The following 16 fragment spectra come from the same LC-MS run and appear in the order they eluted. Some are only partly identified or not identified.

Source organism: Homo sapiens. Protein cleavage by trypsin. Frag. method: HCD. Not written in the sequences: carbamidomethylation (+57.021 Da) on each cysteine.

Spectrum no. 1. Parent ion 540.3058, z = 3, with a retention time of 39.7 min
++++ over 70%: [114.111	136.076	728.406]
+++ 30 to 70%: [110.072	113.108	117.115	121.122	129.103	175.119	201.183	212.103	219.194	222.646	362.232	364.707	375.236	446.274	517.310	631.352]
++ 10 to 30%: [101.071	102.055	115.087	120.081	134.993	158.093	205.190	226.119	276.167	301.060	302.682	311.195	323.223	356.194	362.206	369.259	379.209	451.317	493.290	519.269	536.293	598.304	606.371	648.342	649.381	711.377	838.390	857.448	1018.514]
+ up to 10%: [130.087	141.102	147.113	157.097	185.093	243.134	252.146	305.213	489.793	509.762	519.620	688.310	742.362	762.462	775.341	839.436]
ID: LQ[+0.9840]HRLIEPNAAVTR, probability 80% / LQHR[+0.9840]LIEPNAAVTR, probability 15%
The peaks do not settle the modification site.
Labelled peaks under the best match: immonium E = 102.055, immonium H = 110.072, y1-NH3 = 158.093, y1 = 175.119, b2 = 243.134, y2 = 276.167, y7-NH3++ = 356.194, y7++ = 364.707, y3 = 375.236, y4 = 446.274, y5 = 517.310, b4-NH3 = 519.269, b4 = 536.293, y6 = 631.352, b5 = 649.381, y7-NH3 = 711.377, y7 = 728.406, b6 = 762.462, y8-H2O = 839.436, y8 = 857.448

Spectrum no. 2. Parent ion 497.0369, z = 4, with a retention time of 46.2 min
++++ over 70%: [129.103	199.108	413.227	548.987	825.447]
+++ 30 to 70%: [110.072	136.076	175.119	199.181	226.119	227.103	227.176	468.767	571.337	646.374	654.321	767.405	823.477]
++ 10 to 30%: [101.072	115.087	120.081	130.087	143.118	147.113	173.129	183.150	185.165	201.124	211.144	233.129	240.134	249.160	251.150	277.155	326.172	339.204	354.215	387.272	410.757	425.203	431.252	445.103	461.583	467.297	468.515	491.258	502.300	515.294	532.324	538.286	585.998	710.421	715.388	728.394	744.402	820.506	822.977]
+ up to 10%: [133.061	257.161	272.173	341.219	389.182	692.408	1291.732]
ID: IPEPQKPQLKPPEDIVR selected as M+1, probability 90%
Mods: none | Bonds covered: 10 of 16
Labelled peaks: immonium Q = 101.072, y1 = 175.119, a2 = 183.150, b2 = 211.144, y2-NH3 = 257.161, internal PQL = 339.204, internal PQK = 354.215, y3 = 387.272, y7++ = 413.227, y11+++ = 431.252, internal KPQL = 467.297, y16++++ = 468.515, y8-NH3++ = 468.767, y4 = 502.300, y14+++ = 548.987, b10-H2O++ = 571.337, y11++ = 646.374, internal PQKPQL = 692.408, y12++ = 710.421, y6 = 728.394, y14++ = 822.977, y14++ 13C = 823.477, y7 = 825.447, y11 = 1291.732

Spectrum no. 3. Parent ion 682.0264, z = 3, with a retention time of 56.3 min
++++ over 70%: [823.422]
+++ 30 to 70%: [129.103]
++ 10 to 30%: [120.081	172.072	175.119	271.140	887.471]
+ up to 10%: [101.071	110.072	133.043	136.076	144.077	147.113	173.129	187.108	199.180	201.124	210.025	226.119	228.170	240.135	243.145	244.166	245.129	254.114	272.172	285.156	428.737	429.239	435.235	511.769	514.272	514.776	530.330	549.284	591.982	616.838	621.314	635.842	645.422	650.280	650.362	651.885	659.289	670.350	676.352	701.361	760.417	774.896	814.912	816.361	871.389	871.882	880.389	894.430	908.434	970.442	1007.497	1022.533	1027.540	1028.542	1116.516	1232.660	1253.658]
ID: NGVKPFMPTAAERDEILR, probability 90%
Mods: none | Precursor mass error: +0.1 ppm | Bonds covered: 8 of 17
Labelled peaks: immonium F = 120.081, a2 = 144.077, b2 = 172.072, y1 = 175.119, internal VK = 228.170, b5-NH3++ = 240.135, a3 = 243.145, internal PF = 245.129, b3-NH3 = 254.114, b3 = 271.140, y4 = 530.330, y15+++ = 591.982, y11++ = 635.842, precursor-NH3+++ = 676.352, y12++ = 701.361, y13++ = 774.896, y14-NH3++ = 814.912, y14++ = 823.422, y15++ = 887.471, precursor++ = 1022.533, y11-NH3 = 1253.658

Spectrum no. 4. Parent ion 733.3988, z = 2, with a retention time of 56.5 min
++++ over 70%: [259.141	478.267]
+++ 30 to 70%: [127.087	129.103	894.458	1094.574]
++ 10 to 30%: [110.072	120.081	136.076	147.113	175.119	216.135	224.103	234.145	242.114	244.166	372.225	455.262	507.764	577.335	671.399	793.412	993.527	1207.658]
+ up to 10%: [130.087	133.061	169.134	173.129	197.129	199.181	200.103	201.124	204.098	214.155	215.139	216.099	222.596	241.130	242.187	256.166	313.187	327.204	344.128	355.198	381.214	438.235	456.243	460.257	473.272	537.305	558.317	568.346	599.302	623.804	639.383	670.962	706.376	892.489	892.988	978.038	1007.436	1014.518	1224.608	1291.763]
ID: [+43.0058]-SKITVTSEVPFSK, probability 99%
Mods: carbamylation on the N-terminus | Precursor mass error: +0.4 ppm | Bonds covered: 11 of 12
Labelled peaks: immonium F = 120.081, y1-H2O = 129.103, y1-NH3 = 130.087, y1 = 147.113, internal VP-CO = 169.134, internal TV-CO = 173.129, internal VP = 197.129, internal TV = 201.124, internal IT = 215.139, y2-H2O = 216.135, y2 = 234.145, b2-H2O = 241.130, b2-NH3 = 242.114, internal KI = 242.187, b2 = 259.141, b3-NH3 = 355.198, b3 = 372.225, y3 = 381.214, b4-H2O = 455.262, b4-NH3 = 456.243, y4-H2O = 460.257, b4 = 473.272, y4 = 478.267, y5 = 577.335, y6 = 706.376, y7 = 793.412, y8 = 894.458, y9 = 993.527, y10 = 1094.574, y11 = 1207.658

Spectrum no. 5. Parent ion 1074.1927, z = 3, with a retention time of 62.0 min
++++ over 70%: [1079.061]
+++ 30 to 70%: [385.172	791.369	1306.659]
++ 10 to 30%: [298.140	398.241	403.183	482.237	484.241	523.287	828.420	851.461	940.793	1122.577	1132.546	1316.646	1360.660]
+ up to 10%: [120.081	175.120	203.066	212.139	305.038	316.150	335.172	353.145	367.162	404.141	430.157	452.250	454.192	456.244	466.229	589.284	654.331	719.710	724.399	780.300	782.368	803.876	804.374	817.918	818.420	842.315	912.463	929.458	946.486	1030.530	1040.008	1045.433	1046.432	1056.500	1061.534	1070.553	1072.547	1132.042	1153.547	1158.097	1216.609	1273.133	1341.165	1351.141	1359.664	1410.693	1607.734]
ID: DSLSVSSNDASPPASVASLQPHMIGAQSSPGPK selected as M+1, probability 90%
Mods: none | Bonds covered: 15 of 32
Labelled peaks: b2 = 203.066, b3-H2O = 298.140, b3 = 316.150, b4-H2O = 385.172, y4 = 398.241, b4 = 403.183, internal SSND = 404.141, internal PPASV = 452.250, b5-H2O = 484.241, internal PPASVA = 523.287, b6 = 589.284, y16++ = 817.918, y16++ 13C = 818.420, y9 = 828.420, y19++ = 946.486, y21++ = 1030.530, b11-NH3 = 1046.432, y22-NH3++ = 1070.553, y11 = 1072.547, y22++ = 1079.061, y23++ = 1122.577, y24++ = 1158.097, y13 = 1306.659, y28-NH3++ = 1351.141, y28++ = 1359.664

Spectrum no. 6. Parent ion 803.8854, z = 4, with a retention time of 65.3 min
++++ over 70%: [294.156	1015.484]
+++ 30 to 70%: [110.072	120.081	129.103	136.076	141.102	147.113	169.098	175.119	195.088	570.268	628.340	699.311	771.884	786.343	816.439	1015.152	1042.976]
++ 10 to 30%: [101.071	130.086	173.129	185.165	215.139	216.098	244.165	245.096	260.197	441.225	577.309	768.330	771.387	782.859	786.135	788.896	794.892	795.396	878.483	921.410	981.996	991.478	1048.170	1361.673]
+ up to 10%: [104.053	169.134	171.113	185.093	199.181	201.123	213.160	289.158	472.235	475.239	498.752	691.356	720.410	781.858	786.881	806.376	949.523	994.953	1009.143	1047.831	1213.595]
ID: APAESRPFGTLPPRPPGQDTSMDDNPFGTR selected as M+1, probability 90%
Mods: none | Bonds covered: 8 of 29
Labelled peaks: immonium Q = 101.071, immonium M = 104.053, immonium F = 120.081, a2 = 141.102, b2 = 169.098, y1 = 175.119, y5++ = 289.158, b10-H2O++ = 498.752, y5 = 577.309, y6 = 691.356, y7 = 806.376, y8 = 921.410, y27+++ = 991.478, y28+++ = 1015.152, y28+++ 13C = 1015.484, y19++ = 1042.976

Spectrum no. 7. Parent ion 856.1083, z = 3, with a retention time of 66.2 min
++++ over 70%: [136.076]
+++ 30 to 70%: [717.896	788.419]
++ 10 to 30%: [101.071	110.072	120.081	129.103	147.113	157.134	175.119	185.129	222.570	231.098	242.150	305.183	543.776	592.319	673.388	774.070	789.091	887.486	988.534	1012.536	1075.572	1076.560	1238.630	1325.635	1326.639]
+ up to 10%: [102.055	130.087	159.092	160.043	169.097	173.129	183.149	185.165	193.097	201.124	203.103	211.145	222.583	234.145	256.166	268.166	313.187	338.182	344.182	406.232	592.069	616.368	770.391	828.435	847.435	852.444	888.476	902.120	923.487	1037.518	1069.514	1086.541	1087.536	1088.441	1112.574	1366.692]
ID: LQESTQTVQALQYSTVDGPLTASK selected as M+1, probability 90%
Mods: none | Bonds covered: 14 of 23
Labelled peaks: immonium Q = 101.071, immonium E = 102.055, y1-H2O = 129.103, y1-NH3 = 130.087, immonium Y = 136.076, y1 = 147.113, internal AL-CO = 157.134, internal TV-CO = 173.129, internal PL-CO = 183.149, internal AL = 185.129, internal TV = 201.124, internal PL = 211.145, y2 = 234.145, b2 = 242.150, internal GPL = 268.166, y3 = 305.183, internal QAL = 313.187, y4 = 406.232, y6 = 616.368, y7 = 673.388, y8 = 788.419, y9 = 887.486, y10 = 988.534, b10-NH3 = 1069.514, y11 = 1075.572, b10 = 1086.541, b10 13C = 1087.536, y12 = 1238.630, y13 = 1366.692

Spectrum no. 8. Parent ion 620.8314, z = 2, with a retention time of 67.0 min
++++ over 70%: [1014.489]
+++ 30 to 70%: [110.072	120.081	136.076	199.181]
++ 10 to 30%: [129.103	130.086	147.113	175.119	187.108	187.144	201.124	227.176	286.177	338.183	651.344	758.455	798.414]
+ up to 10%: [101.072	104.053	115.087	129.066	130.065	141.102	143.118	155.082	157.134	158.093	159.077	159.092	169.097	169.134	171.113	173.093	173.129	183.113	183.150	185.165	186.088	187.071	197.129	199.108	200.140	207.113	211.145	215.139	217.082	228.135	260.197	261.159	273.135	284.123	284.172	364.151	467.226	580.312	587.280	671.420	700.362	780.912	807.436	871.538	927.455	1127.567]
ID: IISEFALEYR, probability 99%
Mods: none | Precursor mass error: -1.4 ppm | Bonds covered: 9 of 9
Labelled peaks: immonium F = 120.081, immonium Y = 136.076, y1-NH3 = 158.093, internal IS-CO = 173.129, y1 = 175.119, internal IS-H2O = 183.113, a2 = 199.181, internal IS = 201.124, internal SE = 217.082, b2 = 227.176, y2 = 338.183, internal SEF = 364.151, y3 = 467.226, y4 = 580.312, y5 = 651.344, y6 = 798.414, y7 = 927.455, y8 = 1014.489, y9 = 1127.567

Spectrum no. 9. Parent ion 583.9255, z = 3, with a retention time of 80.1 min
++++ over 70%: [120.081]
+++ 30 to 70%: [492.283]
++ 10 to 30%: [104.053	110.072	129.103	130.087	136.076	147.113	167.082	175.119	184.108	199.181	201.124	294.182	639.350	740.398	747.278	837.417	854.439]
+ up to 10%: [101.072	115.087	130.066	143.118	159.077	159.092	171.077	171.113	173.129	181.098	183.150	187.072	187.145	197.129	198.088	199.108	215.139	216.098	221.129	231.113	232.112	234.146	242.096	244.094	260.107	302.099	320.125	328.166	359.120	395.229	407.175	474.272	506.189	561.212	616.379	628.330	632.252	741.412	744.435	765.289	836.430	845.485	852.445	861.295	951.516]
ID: QMFGN[+0.9840]ADMNTFPTFK, probability 98%
Mods: deamidation on N5 | Precursor mass error: +0.5 ppm | Bonds covered: 10 of 14
Labelled peaks: a1 = 101.072, immonium M = 104.053, immonium F = 120.081, y1-H2O = 129.103, y1-NH3 = 130.087, y1 = 147.113, internal N[+0.9840]A-CO = 159.077, internal PT-CO = 171.113, internal PT-H2O = 181.098, internal N[+0.9840]A = 187.072, internal NT-H2O = 198.088, internal PT = 199.108, internal NT = 216.098, a2 = 232.112, b2-H2O = 242.096, internal GN[+0.9840]A = 244.094, b2 = 260.107, y2 = 294.182, internal N[+0.9840]AD = 302.099, internal FGN[+0.9840] = 320.125, internal GN[+0.9840]AD = 359.120, y3 = 395.229, b3 = 407.175, y4-H2O = 474.272, y4 = 492.283, b5-H2O = 561.212, b6-H2O = 632.252, y5 = 639.350, y6 = 740.398, b7-H2O = 747.278, b7 = 765.289, y7-H2O = 836.430, y7-NH3 = 837.417, y7 = 854.439

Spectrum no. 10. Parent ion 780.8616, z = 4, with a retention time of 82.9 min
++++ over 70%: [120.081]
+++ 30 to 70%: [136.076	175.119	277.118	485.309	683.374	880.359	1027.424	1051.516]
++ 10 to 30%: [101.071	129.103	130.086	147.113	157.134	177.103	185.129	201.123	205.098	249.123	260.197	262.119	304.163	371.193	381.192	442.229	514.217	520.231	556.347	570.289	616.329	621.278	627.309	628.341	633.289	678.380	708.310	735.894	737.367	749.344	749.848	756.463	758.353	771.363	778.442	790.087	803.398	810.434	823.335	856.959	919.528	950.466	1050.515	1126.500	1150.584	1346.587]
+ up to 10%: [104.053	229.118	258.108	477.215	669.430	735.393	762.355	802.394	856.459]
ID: ALADAQIPYSAVDQACVGYVFGDSTCGQR selected as M+1, probability 90%
Mods: only the fixed ones | Bonds covered: 14 of 28
Labelled peaks: immonium Q = 101.071, immonium F = 120.081, immonium Y = 136.076, a2 = 157.134, y1 = 175.119, internal FG-CO = 177.103, b2 = 185.129, internal FG = 205.098, internal ADA = 258.108, b4 = 371.193, b5 = 442.229, y9++ = 514.217, y4 = 520.231, b6 = 570.289, y5 = 621.278, internal PYSAVD = 633.289, b7 = 683.374, y6 = 708.310, y7 = 823.335, y8 = 880.359, y9 = 1027.424, y10 = 1126.500, y12 = 1346.587

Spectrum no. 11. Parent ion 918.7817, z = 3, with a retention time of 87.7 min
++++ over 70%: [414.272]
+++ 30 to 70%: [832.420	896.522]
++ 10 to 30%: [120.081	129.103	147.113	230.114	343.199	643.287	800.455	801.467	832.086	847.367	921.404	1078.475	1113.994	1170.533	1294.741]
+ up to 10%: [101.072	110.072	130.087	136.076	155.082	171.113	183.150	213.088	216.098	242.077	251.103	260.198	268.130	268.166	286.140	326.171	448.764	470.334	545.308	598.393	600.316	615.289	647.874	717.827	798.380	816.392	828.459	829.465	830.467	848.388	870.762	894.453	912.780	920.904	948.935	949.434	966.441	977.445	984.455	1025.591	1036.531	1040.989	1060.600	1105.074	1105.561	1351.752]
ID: GSDPSTHQRPPSEMADFLSDAIPGLK selected as M+1, probability 90%
Mods: none | Bonds covered: 11 of 25
Labelled peaks: immonium Q = 101.072, immonium H = 110.072, immonium F = 120.081, y1-H2O = 129.103, y1-NH3 = 130.087, y1 = 147.113, internal PG = 155.082, internal GL = 171.113, internal DP = 213.088, b3-H2O = 242.077, y2 = 260.198, internal PST-H2O = 268.130, internal IPG = 268.166, internal PST = 286.140, y4 = 414.272, y9-NH3++ = 448.764, y6 = 598.393, b12-H2O++ = 615.289, y8 = 800.455, y23+++ = 832.086, y23+++ 13C = 832.420, b16++ = 847.367, y17++ = 894.453, precursor-NH3+++ = 912.780, b17++ = 920.904, b17++ 13C = 921.404, b9 = 966.441, b18++ = 977.445, y19++ = 1036.531, y10 = 1060.600, b20++ = 1078.475, b21++ = 1113.994, b22++ = 1170.533

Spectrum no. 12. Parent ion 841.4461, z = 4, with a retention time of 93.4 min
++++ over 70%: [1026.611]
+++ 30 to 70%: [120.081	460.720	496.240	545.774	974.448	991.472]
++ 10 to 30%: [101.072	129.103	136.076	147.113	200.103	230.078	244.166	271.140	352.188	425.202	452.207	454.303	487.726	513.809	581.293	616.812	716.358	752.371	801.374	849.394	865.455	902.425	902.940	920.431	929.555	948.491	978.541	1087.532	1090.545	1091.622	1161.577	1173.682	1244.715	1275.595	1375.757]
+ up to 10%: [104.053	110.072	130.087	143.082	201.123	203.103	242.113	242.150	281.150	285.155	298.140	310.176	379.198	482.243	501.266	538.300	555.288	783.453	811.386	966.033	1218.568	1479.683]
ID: AAQHQANQAAVAAQAAAAAATVMAFPPGALHPLPK selected as M+1, probability 90%
Mods: none | Bonds covered: 17 of 34
Labelled peaks: immonium Q = 101.072, immonium M = 104.053, immonium H = 110.072, immonium F = 120.081, y1-H2O = 129.103, y1-NH3 = 130.087, b2 = 143.082, y1 = 147.113, internal AQ = 200.103, internal TV = 201.123, internal AAV = 242.150, y2 = 244.166, b3 = 271.140, internal AAAA = 285.155, b8++ = 425.202, b9-NH3++ = 452.207, y4 = 454.303, b9++ = 460.720, b10-NH3++ = 487.726, b10++ = 496.240, y10++ = 513.809, b11++ = 545.774, b12++ = 581.293, b13++ = 616.812, b15++ = 716.358, b8 = 849.394, b9-H2O = 902.425, b9 = 920.431, y9 = 929.555, y20++ = 966.033, b10-NH3 = 974.448, b10 = 991.472, y10 = 1026.611, b11 = 1090.545, b12 = 1161.577, y11 = 1173.682, y12 = 1244.715, y13 = 1375.757

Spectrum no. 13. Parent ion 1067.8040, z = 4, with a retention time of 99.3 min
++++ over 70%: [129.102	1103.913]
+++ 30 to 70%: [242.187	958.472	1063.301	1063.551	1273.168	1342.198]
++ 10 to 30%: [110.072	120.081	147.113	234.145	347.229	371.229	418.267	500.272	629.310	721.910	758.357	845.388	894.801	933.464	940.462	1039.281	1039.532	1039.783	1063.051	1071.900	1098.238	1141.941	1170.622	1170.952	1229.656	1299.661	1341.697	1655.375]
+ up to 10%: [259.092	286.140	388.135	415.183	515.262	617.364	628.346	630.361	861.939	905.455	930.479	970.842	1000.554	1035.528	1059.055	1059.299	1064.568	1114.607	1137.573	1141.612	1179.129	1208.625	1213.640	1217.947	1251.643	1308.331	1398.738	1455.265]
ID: LKEEEESLPGFVNLHSTETQTAGVIDRWELLQAQALSK selected as M+1, probability 90%
Mods: none | Bonds covered: 20 of 37
Labelled peaks: immonium H = 110.072, immonium F = 120.081, y1-H2O = 129.102, y1 = 147.113, y2 = 234.145, b2 = 242.187, internal EE = 259.092, y3 = 347.229, b3 = 371.229, internal EEE = 388.135, y4 = 418.267, b4 = 500.272, internal PGFVN = 515.262, y6 = 617.364, internal PGFVNL = 628.346, b5 = 629.310, y12++ = 721.910, b6 = 758.357, b7 = 845.388, b15++ = 861.939, y24+++ = 894.801, b16++ = 905.455, a8 = 930.479, b8-H2O = 940.462, b8 = 958.472, y37++++ = 1039.281, y37++++ 13C = 1039.532, y37++++ 13C2 = 1039.783, precursor-H2O++++ = 1063.051, precursor-NH3++++ = 1063.301, precursor-NH3++++ 13C = 1063.551, y30+++ = 1103.913, y20++ = 1114.607, y31+++ = 1141.612, y31+++ 13C = 1141.941, y32+++ = 1170.622, y32+++ 13C = 1170.952, y21++ = 1179.129, y33+++ = 1213.640, y22++ = 1229.656, y23++ = 1273.168, y35+++ = 1299.661, y24++ = 1341.697, y24++ 13C = 1342.198, y26++ = 1455.265, y30++ = 1655.375

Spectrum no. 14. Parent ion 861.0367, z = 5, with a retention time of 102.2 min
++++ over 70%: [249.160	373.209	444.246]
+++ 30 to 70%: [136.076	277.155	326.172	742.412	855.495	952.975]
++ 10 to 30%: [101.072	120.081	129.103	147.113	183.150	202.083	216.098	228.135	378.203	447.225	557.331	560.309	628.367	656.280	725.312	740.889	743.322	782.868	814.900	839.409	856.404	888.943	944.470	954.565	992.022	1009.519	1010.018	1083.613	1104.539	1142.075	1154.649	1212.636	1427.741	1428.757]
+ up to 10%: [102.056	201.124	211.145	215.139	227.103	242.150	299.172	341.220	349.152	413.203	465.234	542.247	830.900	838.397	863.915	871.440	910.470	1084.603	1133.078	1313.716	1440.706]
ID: YITSLNEDSTVHGFLVQLPLDSENSINTEEVINAIAPEK selected as M+1, probability 90%
Mods: none | Bonds covered: 18 of 38
Labelled peaks: immonium Q = 101.072, immonium E = 102.056, immonium F = 120.081, y1-H2O = 129.103, immonium Y = 136.076, y1 = 147.113, internal LP-CO = 183.150, internal SL = 201.124, internal NS = 202.083, internal LP = 211.145, internal IT = 215.139, internal NT = 216.098, internal PE = 227.103, internal LN = 228.135, internal QL = 242.150, a2 = 249.160, b2 = 277.155, internal INA = 299.172, internal PLD = 326.172, internal LVQ = 341.220, y3 = 373.209, b3 = 378.203, internal PLDS = 413.203, y4 = 444.246, b4-H2O = 447.225, b4 = 465.234, internal PLDSE = 542.247, y5 = 557.331, b5-H2O = 560.309, y6 = 628.367, y7 = 742.412, b14++ = 782.868, b15-NH3++ = 830.900, b15++ = 839.409, y8 = 855.495, b16++ = 888.943, b17-NH3++ = 944.470, b17++ = 952.975, y9 = 954.565, b18++ = 1009.519, b18++ 13C = 1010.018, y10 = 1083.613, y21-H2O++ = 1133.078, y21++ = 1142.075, y13 = 1427.741

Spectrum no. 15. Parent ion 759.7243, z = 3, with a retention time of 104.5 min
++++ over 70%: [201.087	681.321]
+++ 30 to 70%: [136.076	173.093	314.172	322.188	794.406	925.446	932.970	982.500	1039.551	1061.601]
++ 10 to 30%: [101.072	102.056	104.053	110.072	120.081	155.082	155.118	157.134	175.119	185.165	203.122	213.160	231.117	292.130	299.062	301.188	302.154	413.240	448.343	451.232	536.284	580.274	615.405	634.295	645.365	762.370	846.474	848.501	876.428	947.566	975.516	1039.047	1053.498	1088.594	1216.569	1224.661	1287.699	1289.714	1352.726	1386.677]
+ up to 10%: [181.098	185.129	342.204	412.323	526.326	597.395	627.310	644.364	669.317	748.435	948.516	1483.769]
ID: AEIVLLDHGLYQMLTEEFR, probability 99%
Mods: none | Precursor mass error: -0.0 ppm | Bonds covered: 16 of 18
Labelled peaks: immonium Q = 101.072, immonium E = 102.056, immonium M = 104.053, immonium H = 110.072, immonium F = 120.081, immonium Y = 136.076, a2 = 173.093, y1 = 175.119, internal IV-CO = 185.165, b2 = 201.087, internal IV = 213.160, internal YQ = 292.130, b3 = 314.172, y2 = 322.188, internal EIV = 342.204, b4 = 413.240, y3 = 451.232, b5 = 526.326, y4 = 580.274, y5 = 681.321, y12++ = 762.370, y6 = 794.406, y14++ = 876.428, y7 = 925.446, y15++ = 932.970, b9 = 948.516, y16++ = 982.500, y17++ = 1039.047, y8 = 1053.498, b10 = 1061.601, y9 = 1216.569, b11 = 1224.661, b12 = 1352.726, y11 = 1386.677, b13 = 1483.769

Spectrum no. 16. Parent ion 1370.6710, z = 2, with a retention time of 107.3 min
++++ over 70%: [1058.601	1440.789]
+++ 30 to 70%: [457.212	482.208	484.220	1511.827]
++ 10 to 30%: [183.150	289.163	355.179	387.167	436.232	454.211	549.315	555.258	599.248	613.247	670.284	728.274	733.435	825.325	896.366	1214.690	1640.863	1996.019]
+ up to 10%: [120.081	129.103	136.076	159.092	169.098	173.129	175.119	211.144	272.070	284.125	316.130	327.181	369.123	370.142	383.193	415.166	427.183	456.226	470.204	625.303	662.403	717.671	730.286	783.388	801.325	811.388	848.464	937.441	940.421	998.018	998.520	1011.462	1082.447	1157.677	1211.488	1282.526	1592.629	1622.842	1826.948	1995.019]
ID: QCPIMDPAWEAPEGVPIDAIIFGGR selected as M+1, probability 85%
Mods: only the fixed ones | Bonds covered: 15 of 24
Labelled peaks: immonium F = 120.081, immonium W = 159.092, internal PA = 169.098, y1 = 175.119, internal PI-CO = 183.150, internal PI = 211.144, b2-NH3 = 272.070, internal DPA = 284.125, y3 = 289.163, internal WE = 316.130, internal PAW = 355.179, b3-NH3 = 369.123, internal PEGV = 383.193, internal AWE = 387.167, internal MDPA = 415.166, internal EAPE = 427.183, y4 = 436.232, internal PIMD = 457.212, internal DPAW = 470.204, b4-NH3 = 482.208, internal PAWE = 484.220, y5 = 549.315, internal PAWEA = 555.258, b5-NH3 = 613.247, internal PIMDPA = 625.303, y6 = 662.403, b6-NH3 = 728.274, y7 = 733.435, b7-NH3 = 825.325, y8 = 848.464, b8-NH3 = 896.366, y19++ = 998.018, y19++ 13C = 998.520, y10 = 1058.601, b9-NH3 = 1082.447, y11 = 1157.677, b10-NH3 = 1211.488, y12 = 1214.690, b11-NH3 = 1282.526, y14 = 1440.789, y15 = 1511.827, y16-H2O = 1622.842, y16 = 1640.863, y17 = 1826.948, y19 = 1995.019, y19 13C = 1996.019